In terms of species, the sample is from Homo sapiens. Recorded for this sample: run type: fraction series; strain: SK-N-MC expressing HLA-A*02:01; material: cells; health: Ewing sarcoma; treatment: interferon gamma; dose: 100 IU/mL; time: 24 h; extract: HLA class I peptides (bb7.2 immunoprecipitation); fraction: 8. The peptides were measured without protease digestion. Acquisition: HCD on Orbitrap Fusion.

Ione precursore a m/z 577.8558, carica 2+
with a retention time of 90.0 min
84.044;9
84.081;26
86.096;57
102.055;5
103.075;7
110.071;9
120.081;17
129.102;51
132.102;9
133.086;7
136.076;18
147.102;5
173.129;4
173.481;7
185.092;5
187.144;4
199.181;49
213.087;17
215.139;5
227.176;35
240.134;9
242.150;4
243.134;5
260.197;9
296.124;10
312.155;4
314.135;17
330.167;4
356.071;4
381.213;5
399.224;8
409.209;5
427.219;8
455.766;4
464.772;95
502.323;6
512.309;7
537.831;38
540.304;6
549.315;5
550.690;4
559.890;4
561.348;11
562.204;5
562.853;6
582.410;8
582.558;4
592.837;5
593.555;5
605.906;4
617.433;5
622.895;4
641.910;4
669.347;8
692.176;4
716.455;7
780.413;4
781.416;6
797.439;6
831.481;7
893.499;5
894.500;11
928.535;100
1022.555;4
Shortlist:
- LLPDTILEKL, probability 0.99
Theoretical neutral mass: 1153.6958 Da
Precursor mass error: +1.1 ppm
Share of listed intensity explained: 63%
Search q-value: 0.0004
Source protein: U3 small nucleolar RNA-associated protein NOL7 (NOL7, Q9UMY1)
Organism: Homo sapiens
Peak identities:
84.044;9 E-H2O immonium
84.081;26 K-NH3 immonium
86.096;57 L/I immonium
102.055;5 E immonium
103.075;7 ?
110.071;9 ?
120.081;17 ?
129.102;51 ?
132.102;9 y1
133.086;7 ?
136.076;18 ?
147.102;5 ?
173.129;4 ?
173.481;7 ?
185.092;5 int. PD-CO
187.144;4 int. TI-CO
199.181;49 a2
213.087;17 int. PD
215.139;5 int. TI
227.176;35 b2
240.134;9 ?
242.150;4 ?
243.134;5 int. LE
260.197;9 y2
296.124;10 int. PDT-H2O
312.155;4 int. DTI-H2O
314.135;17 int. PDT
330.167;4 int. DTI
356.071;4 ?
381.213;5 ?
399.224;8 ?
409.209;5 ?
427.219;8 int. LPDT
455.766;4 y8-H2O^2
464.772;95 y8^2
502.323;6 y4
512.309;7 b9^2
537.831;38 ?
540.304;6 b5
549.315;5 ?
550.690;4 ?
559.890;4 ?
561.348;11 ?
562.204;5 ?
562.853;6 ?
582.410;8 ?
582.558;4 ?
592.837;5 ?
593.555;5 ?
605.906;4 ?
617.433;5 ?
622.895;4 ?
641.910;4 ?
669.347;8 int. PDTILE
692.176;4 ?
716.455;7 y6
780.413;4 ?
781.416;6 ?
797.439;6 ?
831.481;7 y7
893.499;5 ?
894.500;11 ?
928.535;100 y8
1022.555;4 ?